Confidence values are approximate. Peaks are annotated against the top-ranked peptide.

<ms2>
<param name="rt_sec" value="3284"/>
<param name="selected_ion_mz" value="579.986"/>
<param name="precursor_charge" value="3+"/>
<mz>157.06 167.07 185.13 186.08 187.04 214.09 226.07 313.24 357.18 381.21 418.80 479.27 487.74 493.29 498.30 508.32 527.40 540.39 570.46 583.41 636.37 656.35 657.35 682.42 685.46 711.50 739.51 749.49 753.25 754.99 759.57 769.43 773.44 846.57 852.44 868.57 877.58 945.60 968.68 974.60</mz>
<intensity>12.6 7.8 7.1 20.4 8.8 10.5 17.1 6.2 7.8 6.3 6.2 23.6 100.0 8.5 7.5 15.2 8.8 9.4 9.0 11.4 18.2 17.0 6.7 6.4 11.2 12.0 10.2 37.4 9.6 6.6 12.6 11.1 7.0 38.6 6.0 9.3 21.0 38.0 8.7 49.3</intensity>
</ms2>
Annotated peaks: 185.13: y1, 540.39: y5, 682.42: y7, 769.43: y8, 868.57: y9, 357.18: b4, 685.46: b15(2+), 167.07: y1-18, 739.51: b8-18, 852.44: b9-18
Putative peptide: VASVSQNAIVSAAGNIAR(+10) (prob. 75%); alternatively none of these (prob. 25%)

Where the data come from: The material is from Homo sapiens. SILAC-labelled HEK293 Flp-In T-REx cells, siRNA knockdown for 72 h, equal lysate amounts mixed, urea lysis, reduction/alkylation, tryptic in-solution digestion; Vanquish Neo UHPLC coupled to Orbitrap Ascend Tribrid. Conditions of this sample: strain: HEK293 Flp-In T-REx; material: whole cell lysate; medium: SILAC DMEM high glucose with 10% dialyzed FBS; time: 72 h after siRNA transfection; silac mix: TRABD siRNA versus non-targeting siRNA. Protease for the digest: trypsin. Run on Orbitrap Ascend, fragmented with HCD. Expect fragment mass errors of up to 0.5 m/z.